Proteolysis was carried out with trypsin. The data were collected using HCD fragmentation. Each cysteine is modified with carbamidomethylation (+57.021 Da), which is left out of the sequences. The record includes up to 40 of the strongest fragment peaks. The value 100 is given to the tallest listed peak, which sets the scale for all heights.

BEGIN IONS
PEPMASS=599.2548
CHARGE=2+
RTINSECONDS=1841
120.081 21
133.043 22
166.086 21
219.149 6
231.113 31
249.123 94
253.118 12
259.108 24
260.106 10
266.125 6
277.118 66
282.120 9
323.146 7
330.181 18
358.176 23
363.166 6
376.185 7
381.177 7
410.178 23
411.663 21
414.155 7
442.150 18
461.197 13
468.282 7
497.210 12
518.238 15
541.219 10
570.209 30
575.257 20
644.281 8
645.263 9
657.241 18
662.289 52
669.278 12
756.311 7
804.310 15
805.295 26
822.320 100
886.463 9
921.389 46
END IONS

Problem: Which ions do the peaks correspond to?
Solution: y1 = 166.086, y2 = 253.118, y3 = 381.177, y4 = 518.238, y5 = 575.257, y6 = 662.289, y7 = 822.320, y7++ = 411.663, y8 = 921.389, y8++ = 461.197, b2 = 277.118, b3 = 376.185, y3-H2O = 363.166, y6-H2O = 644.281, y6-NH3 = 645.263, y7-H2O = 804.310, y7-NH3 = 805.295, b2-H2O = 259.108, b3-H2O = 358.176, a2 = 249.123, VC internal = 260.106, HQ internal = 266.125, SGH internal = 282.120, GHQ internal = 323.146, SGHQ internal = 410.178, CSGH internal = 442.150, F immonium = 120.081, C(cam) immonium = 133.043

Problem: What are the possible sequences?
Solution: EFVCSGHQSF, secure, 99%

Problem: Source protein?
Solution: Slit homolog 2 protein (SLIT2, O94813), residues 254 to 263.

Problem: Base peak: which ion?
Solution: The peak at m/z 822.320 is y7: the last 7 residues (CSGHQSF), charge 1+.

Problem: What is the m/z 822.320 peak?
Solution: Ion y7 is the peak at m/z 822.320: the last 7 residues (CSGHQSF), charge 1+.